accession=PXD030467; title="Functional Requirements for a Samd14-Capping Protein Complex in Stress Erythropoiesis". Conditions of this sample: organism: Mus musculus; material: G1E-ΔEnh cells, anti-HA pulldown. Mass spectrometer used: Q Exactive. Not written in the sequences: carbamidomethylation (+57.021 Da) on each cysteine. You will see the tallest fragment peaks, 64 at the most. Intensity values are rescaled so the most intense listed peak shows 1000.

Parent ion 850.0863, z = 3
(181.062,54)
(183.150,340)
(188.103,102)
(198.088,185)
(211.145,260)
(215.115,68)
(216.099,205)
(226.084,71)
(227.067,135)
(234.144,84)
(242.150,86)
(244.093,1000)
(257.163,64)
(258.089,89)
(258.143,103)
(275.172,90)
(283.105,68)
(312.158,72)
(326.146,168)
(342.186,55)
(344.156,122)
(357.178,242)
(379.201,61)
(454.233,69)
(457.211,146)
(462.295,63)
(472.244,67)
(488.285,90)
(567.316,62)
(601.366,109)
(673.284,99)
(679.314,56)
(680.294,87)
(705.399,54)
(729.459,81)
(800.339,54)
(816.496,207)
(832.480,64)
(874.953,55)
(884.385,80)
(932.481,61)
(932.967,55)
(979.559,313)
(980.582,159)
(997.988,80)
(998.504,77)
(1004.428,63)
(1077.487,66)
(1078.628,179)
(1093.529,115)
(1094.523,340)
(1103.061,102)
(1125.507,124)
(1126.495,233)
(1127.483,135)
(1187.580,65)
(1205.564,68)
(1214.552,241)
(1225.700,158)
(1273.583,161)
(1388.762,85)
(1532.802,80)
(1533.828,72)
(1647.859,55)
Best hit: NTQPIMN(+0.98)TN(+0.98)GSYFVYSKLNVQK, 99%
Elemental formula: C113H174N28O37S
Mass error: +2.2 ppm
Backbone bonds with an ion: 16 of 21
Measured neutral mass: 2547.237 Da
Order taken from the database: N1-T2, P4-I5, G10-S11, N19-V20, Q21-K22
Fragment matches: a2 (188.103), b2-18 (198.088), b2 (216.099), y2-18 (257.163), y2-17 (258.143), y2 (275.172), b3-18 (326.146), int(PIM) (342.186), b3 (344.156), int(YSK) (379.201), int(PIMN(+0.98)) (457.211), y4 (488.285), y5 (601.366), int(PIMN(+0.98)TN(+0.98)) (673.284), y6 (729.459), y7 (816.496), y15(2+) (874.953), b8-17 (884.385), y16(2+) (932.481), y16(2+) iso1 (932.967), y8 (979.559), y17(2+) (997.988), y17(2+) iso1 (998.504), y9 (1078.628), y19-17(2+) (1094.523), y19(2+) (1103.061), y10 (1225.700), y11 (1388.762), y13 (1532.802), y13 iso1 (1533.828), y14 (1647.859)